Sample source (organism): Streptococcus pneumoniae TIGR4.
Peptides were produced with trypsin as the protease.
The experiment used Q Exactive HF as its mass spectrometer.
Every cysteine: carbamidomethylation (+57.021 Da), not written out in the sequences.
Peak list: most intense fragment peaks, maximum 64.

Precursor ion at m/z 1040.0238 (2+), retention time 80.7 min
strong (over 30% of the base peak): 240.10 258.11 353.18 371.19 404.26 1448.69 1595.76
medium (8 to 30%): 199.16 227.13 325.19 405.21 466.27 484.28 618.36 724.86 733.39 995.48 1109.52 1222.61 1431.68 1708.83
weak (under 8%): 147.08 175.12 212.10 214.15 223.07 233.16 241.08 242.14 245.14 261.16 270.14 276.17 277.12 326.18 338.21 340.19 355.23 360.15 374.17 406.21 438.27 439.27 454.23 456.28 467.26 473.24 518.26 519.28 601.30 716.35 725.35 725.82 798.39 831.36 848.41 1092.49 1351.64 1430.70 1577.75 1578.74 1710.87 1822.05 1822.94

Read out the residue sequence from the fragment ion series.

For the precursor at m/z 1040.0238 in charge state 2+, the neutral mass is 2078.033 Da.

y series, read from the C-terminus, beginning at water plus a proton (19.018):
y1 175.12: +156.10 = R
y2 276.17: +101.05 = T
y3 404.26: +128.09 = K
y4 519.28: +115.02 = D
y5 618.36: +99.08 = V
y6 733.39: +115.03 = D
y7 848.41: +115.02 = D
y8 995.48: +147.07 = F
y9 1109.52: +114.04 = N
y10 1222.61: +113.09 = L/I
y11 1351.64: +129.03 = E
y12 1448.69: +97.05 = P
y13 1595.76: +147.07 = F
y14 1708.83: +113.07 = L/I
What remains between the final y ion and the whole peptide (MH+)? 370.21 = a gap, not read here

b series, N-terminal end first, starting from the mass of a proton (1.007):
b2 258.11: +257.10 = tentatively A + W, or C(+57.02) + P, or E + Q, order unknown
b3 371.19: +113.08 = L/I
b4 484.28: +113.09 = L/I

From these steps alone: (257.10 Da)LLFPELNFDDVDKTR. Any L could be I.

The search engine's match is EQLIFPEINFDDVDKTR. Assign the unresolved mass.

257.10 Da is EQ, whose residues add up to 257.101.
Total: 2078.032 Da calculated, 2078.033 Da from the precursor.

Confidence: 0.99
Fragment annotation:
175.12 y1
233.16 internal-IF-CO
240.10 b2-H2O
241.08 b2-NH3
258.11 b2
261.16 internal-IF
276.17 y2
340.19 internal-PEI
353.18 b3-H2O
355.23 internal-QLI
371.19 b3
374.17 internal-FPE
404.26 y3
454.23 internal-PEIN
456.28 a4
466.27 b4-H2O
467.26 b4-NH3
484.28 b4
519.28 y4
618.36 y5
716.35 y6-NH3
724.86 y12++
733.39 y6
798.39 y13++
848.41 y7
995.48 y8
1092.49 y9-NH3
1109.52 y9
1222.61 y10
1351.64 y11
1430.70 y12-H2O
1431.68 y12-NH3
1448.69 y12
1577.75 y13-H2O
1578.74 y13-NH3
1595.76 y13
1708.83 y14